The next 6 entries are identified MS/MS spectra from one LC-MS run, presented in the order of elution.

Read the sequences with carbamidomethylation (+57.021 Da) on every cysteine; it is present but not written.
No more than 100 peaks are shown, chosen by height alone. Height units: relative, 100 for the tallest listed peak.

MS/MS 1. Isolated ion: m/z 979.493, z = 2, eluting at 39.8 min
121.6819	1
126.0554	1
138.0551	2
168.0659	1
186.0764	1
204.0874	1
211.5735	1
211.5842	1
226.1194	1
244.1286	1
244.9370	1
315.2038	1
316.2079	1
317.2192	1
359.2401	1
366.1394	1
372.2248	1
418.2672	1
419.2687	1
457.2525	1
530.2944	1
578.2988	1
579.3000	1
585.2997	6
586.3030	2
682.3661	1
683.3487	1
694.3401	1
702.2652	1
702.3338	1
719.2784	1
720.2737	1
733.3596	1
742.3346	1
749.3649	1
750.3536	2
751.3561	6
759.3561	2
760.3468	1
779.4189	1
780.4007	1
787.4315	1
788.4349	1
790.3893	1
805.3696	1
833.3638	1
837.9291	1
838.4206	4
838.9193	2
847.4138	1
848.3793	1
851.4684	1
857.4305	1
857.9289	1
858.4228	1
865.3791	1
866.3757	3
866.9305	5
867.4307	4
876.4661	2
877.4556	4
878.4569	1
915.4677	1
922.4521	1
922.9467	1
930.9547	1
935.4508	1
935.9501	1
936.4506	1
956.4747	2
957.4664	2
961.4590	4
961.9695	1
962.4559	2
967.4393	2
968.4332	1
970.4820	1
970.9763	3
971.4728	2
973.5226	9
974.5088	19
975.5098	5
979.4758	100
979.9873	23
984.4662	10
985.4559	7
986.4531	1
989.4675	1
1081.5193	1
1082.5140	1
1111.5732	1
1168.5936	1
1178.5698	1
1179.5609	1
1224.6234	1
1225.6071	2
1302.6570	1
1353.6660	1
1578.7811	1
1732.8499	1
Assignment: PQGPPQQGGHPPPPQ[+0.9840]GRPQ
Estimated confidence: 0.99
Elemental formula: C85H128N28O26 | Backbone bonds with an ion: 14 of 18 | Source protein: Salivary acidic proline-rich phosphoprotein 1/2 (PRH1, P02810) | Location: 91-109 | Residues whose order the peaks leave open: P5-Q6, P14-Q15, G16-R17, P18-Q19
What each peak is: 244.13 y2 | 457.25 y4 | 683.35 y6 | 780.40 y7 | 877.46 y8 | 974.51 y9 | 1111.57 y10 | 1168.59 y11 | 1225.61 y12 | 1353.67 y13 | 1578.78 y15 | 838.42 y16^2 | 1732.85 y17 | 866.93 y17^2 | 930.95 y18^2 | 226.12 b2 | 733.36 b7 | 790.39 b8 | 847.41 b9 | 984.47 b10 | 1081.52 b11 | 1178.57 b12 | 751.36 b15^2 | 857.93 b17^2 | 922.45 y18-NH3^2 | 967.44 b10-NH3 | 956.47 a10 | 970.48 parent-H2O^2 | 970.98 parent-NH3^2 | 838.92 y16^2 iso1 | 858.42 b17^2 iso1 | 867.43 y17^2 iso1 | 878.46 y8 iso1 | 922.95 y18-NH3^2 iso1 | 971.47 parent-NH3^2 iso1 | 975.51 y9 iso1 | 1082.51 b11 iso1

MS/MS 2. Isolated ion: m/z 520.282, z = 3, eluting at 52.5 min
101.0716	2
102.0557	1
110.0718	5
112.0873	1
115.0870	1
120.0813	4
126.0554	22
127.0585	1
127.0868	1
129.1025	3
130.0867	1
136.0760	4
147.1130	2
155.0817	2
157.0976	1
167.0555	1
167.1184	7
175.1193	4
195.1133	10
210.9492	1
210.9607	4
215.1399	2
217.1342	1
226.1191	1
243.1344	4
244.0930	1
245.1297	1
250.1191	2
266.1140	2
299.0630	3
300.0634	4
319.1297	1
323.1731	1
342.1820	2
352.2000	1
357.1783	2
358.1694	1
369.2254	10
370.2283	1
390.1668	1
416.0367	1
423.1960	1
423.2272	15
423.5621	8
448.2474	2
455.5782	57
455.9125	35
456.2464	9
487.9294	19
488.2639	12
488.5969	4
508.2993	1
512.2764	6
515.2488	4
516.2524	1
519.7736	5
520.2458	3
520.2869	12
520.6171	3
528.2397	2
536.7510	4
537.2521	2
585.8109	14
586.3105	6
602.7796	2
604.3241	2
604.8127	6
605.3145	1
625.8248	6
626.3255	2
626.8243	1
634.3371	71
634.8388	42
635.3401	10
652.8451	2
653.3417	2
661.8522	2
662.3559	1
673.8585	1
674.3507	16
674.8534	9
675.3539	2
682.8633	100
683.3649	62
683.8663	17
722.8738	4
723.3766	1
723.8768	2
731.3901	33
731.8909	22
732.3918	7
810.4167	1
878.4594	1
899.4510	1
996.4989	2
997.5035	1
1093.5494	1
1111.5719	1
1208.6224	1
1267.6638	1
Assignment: PPPPFQNQQRPPR
Estimated confidence: 0.99
Elemental formula: C70H107N23O18 | Backbone bonds with an ion: 8 of 12 | Source protein: Proline-rich protein 4 (PRR4, Q16378) | Location: 84-96 | Residues whose order the peaks leave open: N7-R10
What each peak is: 175.12 y1 | 369.23 y3 | 448.25 y7^2 | 512.28 y8^2 | 585.81 y9^2 | 1267.66 y10 | 634.34 y10^2 | 423.23 y10^3 | 682.86 y11^2 | 455.58 y11^3 | 731.39 y12^2 | 487.93 y12^3 | 195.11 b2 | 352.20 y3-NH3 | 508.30 y4-NH3 | 878.46 y7-NH3 | 625.82 y10-NH3^2 | 674.35 y11-NH3^2 | 722.87 y12-NH3^2 | 167.12 a2 | 217.13 int PF-CO | 245.13 int PF | 342.18 int PPF | 101.07 imm. Q | 112.09 imm. R-NH3 | 120.08 imm. F | 370.23 y3 iso1 | 423.56 y10^3 iso1 | 455.91 y11^3 iso1 | 456.25 y11^3 iso2 | 488.26 y12^3 iso1 | 488.60 y12^3 iso2 | 586.31 y9^2 iso1 | 626.33 y10-NH3^2 iso1 | 626.82 y10-NH3^2 iso2 | 634.84 y10^2 iso1 | 635.34 y10^2 iso2 | 674.85 y11-NH3^2 iso1 | 675.35 y11-NH3^2 iso2 | 683.36 y11^2 iso1 | 683.87 y11^2 iso2 | 723.38 y12-NH3^2 iso1 | 731.89 y12^2 iso1 | 732.39 y12^2 iso2

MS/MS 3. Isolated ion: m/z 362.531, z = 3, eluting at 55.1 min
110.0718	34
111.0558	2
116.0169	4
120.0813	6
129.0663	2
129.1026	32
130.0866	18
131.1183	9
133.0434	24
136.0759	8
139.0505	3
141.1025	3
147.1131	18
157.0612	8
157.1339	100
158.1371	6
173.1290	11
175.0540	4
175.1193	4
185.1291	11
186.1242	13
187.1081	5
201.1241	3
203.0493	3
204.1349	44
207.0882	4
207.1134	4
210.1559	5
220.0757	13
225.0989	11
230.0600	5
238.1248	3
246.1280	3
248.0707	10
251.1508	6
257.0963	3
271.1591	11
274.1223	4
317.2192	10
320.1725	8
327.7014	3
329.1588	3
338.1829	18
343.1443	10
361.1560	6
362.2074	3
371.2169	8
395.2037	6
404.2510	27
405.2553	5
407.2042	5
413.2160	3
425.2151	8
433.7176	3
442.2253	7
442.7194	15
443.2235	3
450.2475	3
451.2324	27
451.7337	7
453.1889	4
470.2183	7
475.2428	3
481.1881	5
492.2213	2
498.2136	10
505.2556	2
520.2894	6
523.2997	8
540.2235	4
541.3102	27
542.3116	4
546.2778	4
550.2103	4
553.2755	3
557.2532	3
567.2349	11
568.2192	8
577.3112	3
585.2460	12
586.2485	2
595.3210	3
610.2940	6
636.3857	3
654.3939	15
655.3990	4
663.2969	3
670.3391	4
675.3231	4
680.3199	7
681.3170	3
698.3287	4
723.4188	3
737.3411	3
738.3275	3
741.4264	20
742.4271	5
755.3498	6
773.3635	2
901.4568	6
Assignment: ALCSLHSIGK
Estimated confidence: 0.99
Elemental formula: C46H80N14O14S | Backbone bonds with an ion: 8 of 9 | Source protein: Macrophage migration inhibitory factor (MIF, P14174) | Location: 58-67 | Residues whose order the peaks leave open: A1-L2
What each peak is: 147.11 y1 | 204.13 y2 | 317.22 y3 | 404.25 y4 | 541.31 y5 | 271.16 y5^2 | 654.39 y6 | 327.70 y6^2 | 741.43 y7 | 371.22 y7^2 | 901.46 y8 | 451.23 y8^2 | 185.13 b2 | 129.10 y1-H2O | 130.09 y1-NH3 | 186.12 y2-H2O | 187.11 y2-NH3 | 523.30 y5-H2O | 636.39 y6-H2O | 723.42 y7-H2O | 442.23 y8-H2O^2 | 442.72 y8-NH3^2 | 157.13 a2 | 173.13 int SL-CO | 201.12 int SL | 207.09 int HS-H2O | 220.08 int CS-CO | 225.10 int HS | 230.06 int CS-H2O | 246.13 int LC-CO | 248.07 int CS | 251.15 int LH | 274.12 int LC | 320.17 int SLH-H2O | 338.18 int SLH | 343.14 int LCS-H2O | 361.16 int LCS | 395.20 int HSIG | 425.22 int SLHS | 498.21 int CSLH | 110.07 imm. H | 133.04 imm. C(cam) | 158.14 a2 iso1 | 405.26 y4 iso1 | 443.22 y8-NH3^2 iso1 | 451.73 y8^2 iso1 | 542.31 y5 iso1 | 655.40 y6 iso1 | 742.43 y7 iso1

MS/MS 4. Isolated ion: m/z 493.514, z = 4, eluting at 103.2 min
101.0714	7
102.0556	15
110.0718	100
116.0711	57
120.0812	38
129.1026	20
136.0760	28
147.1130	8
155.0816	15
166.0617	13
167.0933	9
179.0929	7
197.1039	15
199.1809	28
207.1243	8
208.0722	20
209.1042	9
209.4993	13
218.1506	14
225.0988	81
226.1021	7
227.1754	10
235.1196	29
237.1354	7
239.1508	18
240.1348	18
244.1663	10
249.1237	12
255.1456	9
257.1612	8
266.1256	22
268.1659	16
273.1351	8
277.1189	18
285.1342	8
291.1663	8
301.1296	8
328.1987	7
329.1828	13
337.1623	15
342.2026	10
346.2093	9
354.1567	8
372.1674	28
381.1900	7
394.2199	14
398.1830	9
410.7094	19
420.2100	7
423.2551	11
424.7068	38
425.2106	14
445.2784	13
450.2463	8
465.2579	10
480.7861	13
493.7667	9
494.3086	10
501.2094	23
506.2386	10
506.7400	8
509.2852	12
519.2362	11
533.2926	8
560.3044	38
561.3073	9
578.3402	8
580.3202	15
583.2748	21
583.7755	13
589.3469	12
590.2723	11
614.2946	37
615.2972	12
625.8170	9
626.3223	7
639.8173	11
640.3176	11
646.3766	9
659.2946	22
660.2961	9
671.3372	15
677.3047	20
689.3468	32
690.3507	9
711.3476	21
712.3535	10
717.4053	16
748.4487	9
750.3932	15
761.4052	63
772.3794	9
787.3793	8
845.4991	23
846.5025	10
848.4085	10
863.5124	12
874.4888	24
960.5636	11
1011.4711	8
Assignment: SHFELPHYPGLLAHQKP
Estimated confidence: 0.99
Elemental formula: C93H135N25O23 | Backbone bonds with an ion: 14 of 16 | Source protein: Mucin-7 (MUC7, Q8TAX7) | Location: 41-57 | Residues whose order the peaks leave open: S1-H2, H14-Q15
What each peak is: 116.07 y1 | 244.17 y2 | 509.29 y4 | 255.15 y4^2 | 580.32 y5 | 863.51 y8 | 960.56 y9 | 480.79 y9^2 | 225.10 b2 | 372.17 b3 | 501.21 b4 | 614.29 b5 | 711.35 b6 | 848.41 b7 | 424.71 b7^2 | 1011.47 b8 | 506.24 b8^2 | 583.27 b10^2 | 639.82 b11^2 | 354.16 b3-H2O | 197.10 a2 | 268.17 int PGL | 337.16 int AHQ | 394.22 int HQK | 398.18 int PHY | 450.25 int LAHQ | 465.26 int AHQK | 589.35 int PGLLAH | 101.07 imm. Q | 102.06 imm. E | 110.07 imm. H | 120.08 imm. F | 136.08 imm. Y | 226.10 b2 iso1 | 425.21 b7^2 iso1 | 506.74 b8^2 iso1 | 583.78 b10^2 iso1 | 615.30 b5 iso1 | 640.32 b11^2 iso1 | 712.35 b6 iso1

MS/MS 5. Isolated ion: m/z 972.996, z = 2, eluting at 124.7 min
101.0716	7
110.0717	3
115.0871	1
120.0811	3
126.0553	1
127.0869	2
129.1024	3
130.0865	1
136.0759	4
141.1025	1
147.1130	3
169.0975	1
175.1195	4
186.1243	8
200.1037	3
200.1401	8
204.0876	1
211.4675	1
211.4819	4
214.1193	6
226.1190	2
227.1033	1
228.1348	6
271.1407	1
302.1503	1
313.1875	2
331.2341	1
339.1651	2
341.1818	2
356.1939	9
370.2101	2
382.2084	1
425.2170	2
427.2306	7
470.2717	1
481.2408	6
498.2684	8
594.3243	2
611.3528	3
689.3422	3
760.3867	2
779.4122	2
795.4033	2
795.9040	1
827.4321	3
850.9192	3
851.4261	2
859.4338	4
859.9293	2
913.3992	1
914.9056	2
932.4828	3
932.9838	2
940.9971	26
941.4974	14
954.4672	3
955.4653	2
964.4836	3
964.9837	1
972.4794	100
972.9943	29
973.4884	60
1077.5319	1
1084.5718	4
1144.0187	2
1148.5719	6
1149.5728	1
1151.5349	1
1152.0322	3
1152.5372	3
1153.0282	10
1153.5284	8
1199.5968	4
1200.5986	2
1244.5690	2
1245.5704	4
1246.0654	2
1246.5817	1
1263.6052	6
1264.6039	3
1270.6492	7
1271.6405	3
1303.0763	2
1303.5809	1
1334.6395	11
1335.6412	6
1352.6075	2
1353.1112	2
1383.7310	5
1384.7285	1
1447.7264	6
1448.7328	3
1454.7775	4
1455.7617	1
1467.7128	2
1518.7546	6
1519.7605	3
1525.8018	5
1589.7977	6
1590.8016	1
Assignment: NLQAAIADAEQRGEM[+15.9949]ALK
Estimated confidence: 0.99
Elemental formula: C80H137N25O29S | Backbone bonds with an ion: 11 of 17 | Residues whose order the peaks leave open: N1-L2, E10-E14, A16-L17
What each peak is: 147.11 y1 | 331.23 y3 | 1077.53 y9 | 1148.57 y10 | 1263.61 y11 | 1334.64 y12 | 1447.73 y13 | 1518.75 y14 | 1589.80 y15 | 795.40 y15^2 | 859.43 y16^2 | 228.13 b2 | 356.19 b3 | 427.23 b4 | 498.27 b5 | 611.35 b6 | 1467.71 b14 | 129.10 y1-H2O | 130.09 y1-NH3 | 1084.57 y10-CH4SO | 1199.60 y11-CH4SO | 1270.65 y12-CH4SO | 1383.73 y13-CH4SO | 1525.80 y15-CH4SO | 827.43 y16-CH4SO^2 | 850.92 y16-NH3^2 | 339.17 b3-NH3 | 481.24 b5-NH3 | 594.32 b6-NH3 | 779.41 b8-H2O | 200.14 a2 | 470.27 a5 | 941.00 parent-CH4SO^2 | 964.48 parent-NH3^2 | 972.99 parent^2 | 200.10 int QA | 271.14 int QAA | 313.19 int LQA | 101.07 imm. Q | 795.90 y15^2 iso1 | 851.43 y16-NH3^2 iso1 | 859.93 y16^2 iso1 | 941.50 parent-CH4SO^2 iso1 | 964.98 parent-NH3^2 iso1 | 973.49 parent^2 iso1 | 1149.57 y10 iso1 | 1200.60 y11-CH4SO iso1 | 1264.60 y11 iso1 | 1335.64 y12 iso1 | 1384.73 y13-CH4SO iso1 | 1448.73 y13 iso1 | 1519.76 y14 iso1 | 1590.80 y15 iso1

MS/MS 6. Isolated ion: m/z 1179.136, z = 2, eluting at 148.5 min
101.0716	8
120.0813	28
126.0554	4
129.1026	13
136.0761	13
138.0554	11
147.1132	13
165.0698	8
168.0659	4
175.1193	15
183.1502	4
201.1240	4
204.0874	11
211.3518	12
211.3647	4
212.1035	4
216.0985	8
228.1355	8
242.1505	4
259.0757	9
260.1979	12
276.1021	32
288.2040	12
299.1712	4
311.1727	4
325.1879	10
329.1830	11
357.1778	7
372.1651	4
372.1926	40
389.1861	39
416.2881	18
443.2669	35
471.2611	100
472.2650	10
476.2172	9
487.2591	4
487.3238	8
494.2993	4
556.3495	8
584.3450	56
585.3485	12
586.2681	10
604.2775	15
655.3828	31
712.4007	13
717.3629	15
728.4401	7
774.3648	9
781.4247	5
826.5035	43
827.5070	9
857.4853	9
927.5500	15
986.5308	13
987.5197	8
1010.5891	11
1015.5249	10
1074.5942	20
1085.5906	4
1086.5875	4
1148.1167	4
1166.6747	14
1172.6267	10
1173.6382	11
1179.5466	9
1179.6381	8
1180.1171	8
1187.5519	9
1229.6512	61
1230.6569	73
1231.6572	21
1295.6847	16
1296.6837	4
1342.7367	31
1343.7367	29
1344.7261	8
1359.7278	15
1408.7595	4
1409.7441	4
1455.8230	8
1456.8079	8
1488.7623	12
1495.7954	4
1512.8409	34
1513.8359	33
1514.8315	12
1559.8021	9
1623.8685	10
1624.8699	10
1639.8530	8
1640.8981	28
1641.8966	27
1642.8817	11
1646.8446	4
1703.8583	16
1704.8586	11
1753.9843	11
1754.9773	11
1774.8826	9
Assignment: M[+15.9949]QLSQIQGLIGSVEEQLAQLR
Estimated confidence: 0.99
Elemental formula: C100H173N29O34S | Backbone bonds with an ion: 16 of 20 | Source protein: Keratin, type I cytoskeletal 16 (KRT16, P08779) | Location: 370-390 | Residues whose order the peaks leave open: M1-Q2, Q16-Q19
What each peak is: 175.12 y1 | 288.20 y2 | 728.44 y6 | 857.49 y7 | 986.53 y8 | 1085.59 y9 | 1172.63 y10 | 1229.65 y11 | 1342.74 y12 | 1455.82 y13 | 1512.84 y14 | 1640.90 y15 | 1753.98 y16 | 276.10 b2 | 389.19 b3 | 476.22 b4 | 604.28 b5 | 717.36 b6 | 1015.52 b9 | 1623.87 y15-NH3 | 212.10 b2-CH4SO | 259.08 b2-NH3 | 325.19 b3-CH4SO | 586.27 b5-H2O | 781.42 b7-CH4SO | 299.17 int IQG | 311.17 int QLS-H2O | 329.18 int QLS | 101.07 imm. Q | 1086.59 y9 iso1 | 1173.64 y10 iso1 | 1230.66 y11 iso1 | 1231.66 y11 iso2 | 1343.74 y12 iso1 | 1513.84 y14 iso1 | 1514.83 y14 iso2 | 1624.87 y15-NH3 iso1 | 1641.90 y15 iso1 | 1754.98 y16 iso1

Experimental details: Organism: Homo sapiens. Conditions of this sample: material: stimulated saliva; extract: LysC and trypsin digest; method: nano-LC C18 reversed phase, Q Exactive HF, top12 DDA HCD. Fragmentation type: HCD.